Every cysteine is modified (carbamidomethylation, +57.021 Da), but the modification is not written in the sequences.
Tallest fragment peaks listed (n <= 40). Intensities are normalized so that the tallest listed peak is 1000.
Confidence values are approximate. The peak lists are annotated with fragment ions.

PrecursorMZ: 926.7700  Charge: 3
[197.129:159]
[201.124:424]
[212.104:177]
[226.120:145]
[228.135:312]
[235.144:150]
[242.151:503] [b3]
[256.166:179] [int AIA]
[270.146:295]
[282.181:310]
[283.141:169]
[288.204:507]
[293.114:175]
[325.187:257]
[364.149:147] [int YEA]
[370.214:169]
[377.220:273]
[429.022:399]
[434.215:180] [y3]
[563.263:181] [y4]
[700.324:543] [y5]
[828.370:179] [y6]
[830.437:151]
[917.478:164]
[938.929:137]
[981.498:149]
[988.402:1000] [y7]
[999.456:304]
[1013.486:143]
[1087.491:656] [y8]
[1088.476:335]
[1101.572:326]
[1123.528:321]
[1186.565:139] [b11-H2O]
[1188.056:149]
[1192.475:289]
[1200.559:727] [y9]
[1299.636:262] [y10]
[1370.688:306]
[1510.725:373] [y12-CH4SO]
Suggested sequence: AGLYEAIADHYM(ox)QVLVCQHECVR
Probability: 0.90
Mods: oxidation on M12
Formula: C119H184N34O37S3
Calculated mass: 2777.2724 Da
Mass error: +5.7 ppm
Bonds covered: 9 of 22
Protein: Prolyl 3-hydroxylase 2 (P3H2, Q8IVL5)
Residues: 267-289
Measured neutral mass: 2777.288 Da

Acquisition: The sample was obtained from Homo sapiens. Sample details: material: eutopic endometrial stromal cells; clinical group: control (no endometriosis); method: SILAC spike-in standard, Q Exactive LC-MS/MS. Digest: trypsin. Fragmentation was done with HCD.